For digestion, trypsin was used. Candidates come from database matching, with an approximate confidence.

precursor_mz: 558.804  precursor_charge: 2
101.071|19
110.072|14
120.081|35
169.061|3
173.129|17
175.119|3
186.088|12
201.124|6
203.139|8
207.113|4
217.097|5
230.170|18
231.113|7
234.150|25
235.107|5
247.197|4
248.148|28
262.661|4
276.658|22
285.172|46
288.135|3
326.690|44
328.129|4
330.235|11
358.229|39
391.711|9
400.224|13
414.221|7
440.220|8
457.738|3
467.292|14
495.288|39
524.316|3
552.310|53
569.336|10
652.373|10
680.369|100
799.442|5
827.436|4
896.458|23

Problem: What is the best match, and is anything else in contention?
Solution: [TMT6plex]-QHGQFSLA (very strong)

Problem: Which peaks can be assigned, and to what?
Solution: 101.071: imm Q, 110.072: imm H, 120.081: imm F, 173.129: SL-CO internal, 186.088: GQ internal, 201.124: SL internal, 203.139: y2, 207.113: FS-CO internal, 217.097: FS-H2O internal, 230.170: cleaved tag, 235.107: FS internal, 330.235: a1, 358.229: b1, 414.221: b5^2+, 457.738: b6^2+, 467.292: a2, 495.288: b2, 524.316: a3, 552.310: b3, 652.373: a4, 680.369: b4, 799.442: a5, 827.436: b5, 896.458: b6-H2O

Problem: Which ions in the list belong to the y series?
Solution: y2.

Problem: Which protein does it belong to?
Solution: Epidermal growth factor receptor (EGFR, P00533), residues 432 to 439.

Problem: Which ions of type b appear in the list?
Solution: b1, b2, b3, b4, b5 and b6.